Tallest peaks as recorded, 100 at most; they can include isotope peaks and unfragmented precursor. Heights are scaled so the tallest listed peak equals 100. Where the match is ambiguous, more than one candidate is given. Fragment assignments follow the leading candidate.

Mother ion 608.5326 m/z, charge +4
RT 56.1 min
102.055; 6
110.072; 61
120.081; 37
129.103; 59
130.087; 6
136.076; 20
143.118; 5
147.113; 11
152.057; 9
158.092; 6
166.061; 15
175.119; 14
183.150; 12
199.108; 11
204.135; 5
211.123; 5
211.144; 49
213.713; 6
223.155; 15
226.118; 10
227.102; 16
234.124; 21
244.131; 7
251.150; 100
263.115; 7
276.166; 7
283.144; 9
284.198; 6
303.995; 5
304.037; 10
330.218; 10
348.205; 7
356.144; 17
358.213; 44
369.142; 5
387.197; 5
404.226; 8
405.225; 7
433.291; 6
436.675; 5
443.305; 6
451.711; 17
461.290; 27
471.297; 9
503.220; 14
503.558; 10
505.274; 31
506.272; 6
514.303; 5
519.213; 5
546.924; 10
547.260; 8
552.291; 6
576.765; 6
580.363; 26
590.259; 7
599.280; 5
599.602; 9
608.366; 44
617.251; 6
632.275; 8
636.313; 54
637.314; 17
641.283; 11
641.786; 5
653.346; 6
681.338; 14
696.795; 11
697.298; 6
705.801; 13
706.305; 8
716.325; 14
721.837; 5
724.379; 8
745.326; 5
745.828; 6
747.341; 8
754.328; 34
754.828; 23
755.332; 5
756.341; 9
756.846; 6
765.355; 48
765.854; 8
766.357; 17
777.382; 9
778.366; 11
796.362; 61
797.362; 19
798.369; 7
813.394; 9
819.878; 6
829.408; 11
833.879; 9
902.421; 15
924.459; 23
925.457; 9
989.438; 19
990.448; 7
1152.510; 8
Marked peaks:
  102.06 imm. E
  110.07 imm. H
  120.08 imm. F
  136.08 imm. Y
  158.09 y_1-NH3
  175.12 y_1
  199.11 int. PE-CO
  227.10 int. PE
  244.13 y_4-H2O(2+)
  276.17 y_2
  356.14 int. PEE
  387.20 y_3-NH3
  404.23 y_3
  405.23 int. TRF
  451.71 y_7(2+)
  503.22 y_12(3+)
  503.56 y_12(3+) iso1
  505.27 y_4
  552.29 b_4
  576.77 y_9(2+)
  632.28 y_10-H2O(2+)
  636.31 y_5
  637.31 y_5 iso1
  641.28 y_10(2+)
  641.79 y_10(2+) iso1
  653.35 a_5
  681.34 b_5
  696.80 y_11-H2O(2+)
  697.30 y_11-H2O(2+) iso1
  705.80 y_11(2+)
  706.31 y_11(2+) iso1
  721.84 b_11(2+)
  745.33 y_12-H2O(2+)
  745.83 y_12-H2O(2+) iso1
  747.34 y_6-H2O
  754.33 y_12(2+)
  754.83 y_12(2+) iso1
  755.33 y_12(2+) iso2
  756.34 b_12-H2O(2+)
  756.85 b_12-H2O(2+) iso1
  765.36 y_6
  766.36 y_6 iso1
  796.36 b_6
  797.36 b_6 iso1
  798.37 b_6 iso2
  833.88 b_13(2+)
  902.42 y_7
  924.46 b_7
  925.46 b_7 iso1
  989.44 y_8
  990.45 y_8 iso1
  1152.51 y_9
Proposed peptide: FTRFEDKPEEYSHEMTQTR (confidence 99%)
PTMs: none; Error: +4.2 ppm; Share of listed intensity explained: 54%; Cleavages seen: 15 of 18; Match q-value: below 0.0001; Species: Helicobacter cinaedi; Measured neutral mass: 2430.101 Da

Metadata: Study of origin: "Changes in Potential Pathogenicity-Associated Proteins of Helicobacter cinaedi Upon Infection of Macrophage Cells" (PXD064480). Sample from Helicobacter cinaedi CCUG 18818 = ATCC BAA-847. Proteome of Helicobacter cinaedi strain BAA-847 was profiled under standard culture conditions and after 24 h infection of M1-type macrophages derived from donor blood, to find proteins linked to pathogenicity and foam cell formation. The sample: strain: ATCC BAA-847. The peptides come from proteins digested with trypsin. What were the spectra measured on? Q Exactive HF.